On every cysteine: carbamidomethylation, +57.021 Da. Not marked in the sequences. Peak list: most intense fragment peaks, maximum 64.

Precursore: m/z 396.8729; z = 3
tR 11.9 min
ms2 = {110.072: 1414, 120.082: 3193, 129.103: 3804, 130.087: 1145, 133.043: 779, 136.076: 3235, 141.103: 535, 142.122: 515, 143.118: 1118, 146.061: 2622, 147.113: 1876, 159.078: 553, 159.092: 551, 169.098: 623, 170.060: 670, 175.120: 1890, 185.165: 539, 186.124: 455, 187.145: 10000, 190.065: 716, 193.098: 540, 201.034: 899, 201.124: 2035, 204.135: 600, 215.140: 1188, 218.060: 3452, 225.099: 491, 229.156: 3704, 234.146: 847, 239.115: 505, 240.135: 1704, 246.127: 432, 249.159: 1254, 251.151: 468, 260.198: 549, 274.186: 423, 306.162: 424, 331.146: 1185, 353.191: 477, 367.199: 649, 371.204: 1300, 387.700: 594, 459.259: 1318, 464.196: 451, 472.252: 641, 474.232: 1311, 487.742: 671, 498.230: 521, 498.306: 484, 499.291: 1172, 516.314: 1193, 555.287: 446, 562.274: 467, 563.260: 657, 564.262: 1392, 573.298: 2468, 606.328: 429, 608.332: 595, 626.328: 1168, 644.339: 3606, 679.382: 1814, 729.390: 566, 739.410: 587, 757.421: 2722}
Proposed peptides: {"TLGCLATTHSK": "99%"}
PTMs: only the fixed ones | Molecular formula: C49H85N15O17S | Calculated monoisotopic mass: 1187.5969 Da | Bond coverage: 8 of 10
Annotation:
m/z 110.072: immonium H
m/z 129.103: y1-H2O
m/z 130.087: y1-NH3
m/z 133.043: immonium C(cam)
m/z 147.113: y1
m/z 187.145: a2
m/z 215.140: b2
m/z 234.146: y2
m/z 331.146: internal LGC
m/z 353.191: y3-H2O
m/z 371.204: y3
m/z 472.252: y4
m/z 487.742: y9++
m/z 555.287: y5-H2O
m/z 573.298: y5
m/z 626.328: y6-H2O
m/z 644.339: y6
m/z 739.410: y7-H2O
m/z 757.421: y7

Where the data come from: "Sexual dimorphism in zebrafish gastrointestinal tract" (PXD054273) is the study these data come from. Organism of origin: Danio rerio. Conditions of this sample: material: gastrointestinal tract. Proteolysis: trypsin. Acquired on Q Exactive HF with HCD.